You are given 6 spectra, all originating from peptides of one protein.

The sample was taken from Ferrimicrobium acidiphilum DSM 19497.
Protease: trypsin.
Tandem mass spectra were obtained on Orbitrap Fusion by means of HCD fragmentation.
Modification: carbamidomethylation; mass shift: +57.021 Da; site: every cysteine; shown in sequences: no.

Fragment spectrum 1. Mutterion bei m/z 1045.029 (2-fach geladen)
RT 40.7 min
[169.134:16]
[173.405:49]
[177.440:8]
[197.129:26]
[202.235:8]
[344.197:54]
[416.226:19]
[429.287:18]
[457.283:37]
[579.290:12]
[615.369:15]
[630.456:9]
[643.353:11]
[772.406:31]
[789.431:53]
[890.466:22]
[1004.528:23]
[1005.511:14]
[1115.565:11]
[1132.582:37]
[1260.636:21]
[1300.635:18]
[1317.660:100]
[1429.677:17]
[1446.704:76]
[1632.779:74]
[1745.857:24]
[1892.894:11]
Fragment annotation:
m/z 169.13: a2
m/z 197.13: b2
m/z 344.20: b3
m/z 416.23: y4
m/z 429.29: a4
m/z 457.28: b4
m/z 579.29: y5
m/z 772.41: b6
m/z 789.43: y7
m/z 890.47: y8
m/z 1004.53: y9
m/z 1132.58: y10
m/z 1260.64: y11
m/z 1300.64: b11
m/z 1317.66: y12
m/z 1429.68: y13-NH3
m/z 1446.70: y13
m/z 1632.78: y14
m/z 1745.86: y15
Proposed peptide: PVFLWEGQQNTPLYSGPR
Est. probability: 0.99

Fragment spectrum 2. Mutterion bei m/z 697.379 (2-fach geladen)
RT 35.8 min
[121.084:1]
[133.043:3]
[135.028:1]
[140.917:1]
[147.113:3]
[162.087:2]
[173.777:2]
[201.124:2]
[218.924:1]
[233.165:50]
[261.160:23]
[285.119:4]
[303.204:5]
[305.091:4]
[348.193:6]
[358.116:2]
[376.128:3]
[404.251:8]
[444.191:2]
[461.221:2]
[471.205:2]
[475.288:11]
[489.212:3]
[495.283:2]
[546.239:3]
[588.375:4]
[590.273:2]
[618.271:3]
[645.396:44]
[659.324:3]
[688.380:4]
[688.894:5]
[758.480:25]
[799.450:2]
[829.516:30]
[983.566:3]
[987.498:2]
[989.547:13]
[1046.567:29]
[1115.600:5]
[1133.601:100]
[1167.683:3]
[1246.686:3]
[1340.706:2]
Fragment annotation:
m/z 133.04: Imm-C(cam)
m/z 147.11: y1
m/z 201.12: internal-LS
m/z 233.17: a2
m/z 261.16: b2
m/z 303.20: y3
m/z 305.09: internal-SGC
m/z 348.19: b3
m/z 376.13: internal-SGCA
m/z 404.25: y4
m/z 475.29: y5
m/z 588.38: y6
m/z 618.27: b6-H2O
m/z 645.40: y7
m/z 688.38: prec-H2O++
m/z 758.48: y8
m/z 829.52: y9
m/z 989.55: y10
m/z 1046.57: y11
m/z 1115.60: y12-H2O
m/z 1133.60: y12
m/z 1246.69: y13
Proposed peptide: FLSGCALGLATGVK
Est. probability: 0.99

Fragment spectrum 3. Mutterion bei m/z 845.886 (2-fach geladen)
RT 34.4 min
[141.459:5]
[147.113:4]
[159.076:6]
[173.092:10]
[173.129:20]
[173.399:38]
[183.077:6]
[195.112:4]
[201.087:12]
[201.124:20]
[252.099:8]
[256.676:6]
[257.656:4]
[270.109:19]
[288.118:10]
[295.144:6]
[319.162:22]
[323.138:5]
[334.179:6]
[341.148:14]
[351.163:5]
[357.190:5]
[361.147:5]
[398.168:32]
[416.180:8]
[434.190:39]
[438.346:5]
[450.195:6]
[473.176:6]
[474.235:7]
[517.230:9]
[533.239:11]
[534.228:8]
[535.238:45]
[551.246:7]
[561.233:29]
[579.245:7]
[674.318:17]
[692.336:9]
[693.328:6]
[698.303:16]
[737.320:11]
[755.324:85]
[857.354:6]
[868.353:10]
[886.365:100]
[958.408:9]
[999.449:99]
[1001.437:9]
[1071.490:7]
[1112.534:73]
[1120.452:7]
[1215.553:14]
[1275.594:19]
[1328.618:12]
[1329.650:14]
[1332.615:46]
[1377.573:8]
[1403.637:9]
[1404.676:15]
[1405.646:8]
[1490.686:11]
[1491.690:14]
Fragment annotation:
m/z 147.11: y1
m/z 159.08: internal-AS
m/z 173.09: a2
m/z 183.08: b2-H2O
m/z 201.09: b2
m/z 270.11: b3-H2O
m/z 288.12: b3
m/z 319.16: y3
m/z 334.18: internal-GYL
m/z 341.15: b4-H2O
m/z 398.17: b5-H2O
m/z 416.18: b5
m/z 434.19: y4
m/z 517.23: y5-H2O
m/z 535.24: y5
m/z 551.25: a6
m/z 561.23: b6-H2O
m/z 579.25: b6
m/z 674.32: b7-H2O
m/z 692.34: b7
m/z 693.33: y13-H2O++
m/z 698.30: y6
m/z 737.32: y7-H2O
m/z 755.32: y7
m/z 868.35: y8-H2O
m/z 886.37: y8
m/z 999.45: y9
m/z 1112.53: y10
m/z 1275.59: y11
m/z 1332.62: y12
m/z 1490.69: y14
m/z 1491.69: y14 M+1
Proposed peptide: Q[Deamidated]ASAGYLIMGYTN[Deamidated]GDK
Est. probability: 0.99

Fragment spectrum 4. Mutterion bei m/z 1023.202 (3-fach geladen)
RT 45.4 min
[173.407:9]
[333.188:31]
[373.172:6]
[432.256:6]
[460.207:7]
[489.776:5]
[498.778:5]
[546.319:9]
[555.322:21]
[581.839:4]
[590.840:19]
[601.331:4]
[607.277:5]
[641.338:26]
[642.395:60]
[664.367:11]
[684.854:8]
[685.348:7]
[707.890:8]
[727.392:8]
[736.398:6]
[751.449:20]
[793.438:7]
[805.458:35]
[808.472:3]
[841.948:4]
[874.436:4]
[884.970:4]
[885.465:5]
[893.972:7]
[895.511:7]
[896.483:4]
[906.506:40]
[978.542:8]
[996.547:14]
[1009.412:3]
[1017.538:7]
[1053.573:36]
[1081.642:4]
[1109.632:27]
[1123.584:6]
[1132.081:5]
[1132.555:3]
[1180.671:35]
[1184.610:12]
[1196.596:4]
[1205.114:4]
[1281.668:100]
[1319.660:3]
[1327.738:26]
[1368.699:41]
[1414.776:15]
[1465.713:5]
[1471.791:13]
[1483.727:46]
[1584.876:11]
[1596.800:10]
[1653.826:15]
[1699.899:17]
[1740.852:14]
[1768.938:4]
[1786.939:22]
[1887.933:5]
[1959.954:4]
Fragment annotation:
m/z 333.19: y3
m/z 373.17: internal-SGLD
m/z 432.26: y4
m/z 489.78: b10-H2O++
m/z 498.78: b10++
m/z 546.32: b11-H2O++
m/z 555.32: b5
m/z 581.84: b12-H2O++
m/z 590.84: b12++
m/z 641.34: y11++
m/z 642.40: y6
m/z 664.37: b13++
m/z 684.85: y12++
m/z 707.89: b14++
m/z 727.39: b15-H2O++
m/z 736.40: b15++
m/z 751.45: b7
m/z 805.46: y7
m/z 808.47: b8
m/z 841.95: b17-NH3++
m/z 884.97: b18-H2O++
m/z 885.47: b18-NH3++
m/z 893.97: b18++
m/z 906.51: y8
m/z 978.54: b10-H2O
m/z 996.55: b10
m/z 1017.54: prec-NH3+++
m/z 1053.57: y9
m/z 1081.64: a11
m/z 1109.63: b11
m/z 1132.08: b22++
m/z 1180.67: b12
m/z 1184.61: y10
m/z 1281.67: y11
m/z 1327.74: b13
m/z 1368.70: y12
m/z 1414.78: b14
m/z 1465.71: y13-H2O
m/z 1471.79: b15
m/z 1483.73: y13
m/z 1584.88: b16
m/z 1596.80: y14
m/z 1653.83: y15
m/z 1699.90: b17
m/z 1740.85: y16
m/z 1768.94: b18-H2O
m/z 1786.94: b18
m/z 1887.93: y17
Proposed peptide: AVDRLPVGSTIAFSGLDSPMFTYPLVGTR
Est. probability: 0.99

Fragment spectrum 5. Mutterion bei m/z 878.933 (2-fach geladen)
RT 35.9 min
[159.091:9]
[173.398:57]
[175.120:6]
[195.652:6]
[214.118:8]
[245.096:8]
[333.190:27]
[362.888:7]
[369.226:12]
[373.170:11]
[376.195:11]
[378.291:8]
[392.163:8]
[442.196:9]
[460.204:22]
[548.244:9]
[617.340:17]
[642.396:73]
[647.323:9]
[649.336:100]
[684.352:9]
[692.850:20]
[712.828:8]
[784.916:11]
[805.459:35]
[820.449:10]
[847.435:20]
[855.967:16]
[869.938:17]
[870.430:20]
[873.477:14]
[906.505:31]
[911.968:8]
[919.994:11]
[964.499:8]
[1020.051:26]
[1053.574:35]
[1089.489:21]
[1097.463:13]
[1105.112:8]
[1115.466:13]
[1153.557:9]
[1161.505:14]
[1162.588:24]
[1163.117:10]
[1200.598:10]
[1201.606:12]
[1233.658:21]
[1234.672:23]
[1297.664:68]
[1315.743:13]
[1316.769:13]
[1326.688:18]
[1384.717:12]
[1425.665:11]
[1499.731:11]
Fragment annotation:
m/z 175.12: y1
m/z 245.10: internal-PM[Oxidation]
m/z 333.19: y3
m/z 373.17: b4
m/z 392.16: internal-PM[Oxidation]F
m/z 442.20: b5-H2O
m/z 460.20: b5
m/z 617.34: y11-CH4SO++
m/z 642.40: y6
m/z 649.34: y11++
m/z 692.85: y12++
m/z 805.46: y7
m/z 869.94: prec-H2O++
m/z 870.43: prec-NH3++
m/z 906.51: y8
m/z 1053.57: y9
m/z 1097.46: b10-H2O
m/z 1115.47: b10
m/z 1200.60: y10
m/z 1201.61: y10 M+1
m/z 1233.66: y11-CH4SO
m/z 1234.67: y11-CH4SO M+1
m/z 1297.66: y11
m/z 1384.72: y12
m/z 1499.73: y13
Proposed peptide: SGLDSPM[Oxidation]FTYPLVGTR
Est. probability: 0.98

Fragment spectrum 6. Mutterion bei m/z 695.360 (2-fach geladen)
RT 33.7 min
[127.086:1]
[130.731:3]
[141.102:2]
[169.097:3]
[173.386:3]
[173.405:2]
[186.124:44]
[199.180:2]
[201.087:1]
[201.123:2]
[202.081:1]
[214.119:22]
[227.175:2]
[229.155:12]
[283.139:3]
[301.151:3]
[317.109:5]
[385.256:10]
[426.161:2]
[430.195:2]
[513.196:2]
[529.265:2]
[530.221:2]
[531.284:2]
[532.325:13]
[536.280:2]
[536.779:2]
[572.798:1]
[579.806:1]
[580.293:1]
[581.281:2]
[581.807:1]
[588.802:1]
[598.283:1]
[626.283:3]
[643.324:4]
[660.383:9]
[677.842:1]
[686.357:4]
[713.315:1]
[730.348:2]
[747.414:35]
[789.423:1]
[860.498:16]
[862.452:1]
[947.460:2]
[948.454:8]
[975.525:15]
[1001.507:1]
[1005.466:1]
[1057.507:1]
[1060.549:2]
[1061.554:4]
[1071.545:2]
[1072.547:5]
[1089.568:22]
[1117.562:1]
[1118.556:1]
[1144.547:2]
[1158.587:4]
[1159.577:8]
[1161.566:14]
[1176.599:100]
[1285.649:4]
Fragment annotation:
m/z 186.12: a2
m/z 201.12: internal-LS
m/z 202.08: internal-SN
m/z 214.12: b2
m/z 229.16: y2
m/z 283.14: b3-H2O
m/z 301.15: b3
m/z 317.11: internal-SND
m/z 385.26: y3
m/z 430.20: internal-SNDL
m/z 513.20: b5-NH3
m/z 530.22: b5
m/z 532.33: y4
m/z 536.28: y9-H2O++
m/z 536.78: y9-NH3++
m/z 580.29: y10-NH3++
m/z 581.28: b10++
m/z 588.80: y10++
m/z 626.28: b6-NH3
m/z 660.38: y5
m/z 686.36: prec-H2O++
m/z 713.32: b7-NH3
m/z 747.41: y6
m/z 860.50: y7
m/z 975.53: y8
m/z 1005.47: b9
m/z 1072.55: y9-NH3
m/z 1089.57: y9
m/z 1144.55: b10-NH3
m/z 1158.59: y10-H2O
m/z 1159.58: y10-NH3
m/z 1161.57: b10
m/z 1176.60: y10
Proposed peptide: NVSNDLSQFRPL
Est. probability: 0.99

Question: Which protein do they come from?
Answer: Glycosyltransferase RgtA/B/C/D-like domain-containing protein (FEAC_29130, A0A0D8FQC8).

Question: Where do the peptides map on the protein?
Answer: FLSGCALGLATGVK (278-291), AVDRLPVGSTIAFSGLDSPMFTYPLVGTR (552-580), SGLDSPMFTYPLVGTR (565-580), QASAGYLIMGYTNGDK (604-619), NVSNDLSQFRPL (624-635), PVFLWEGQQNTPLYSGPR (689-706).

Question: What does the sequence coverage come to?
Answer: 89 of the 767 residues, or 12%.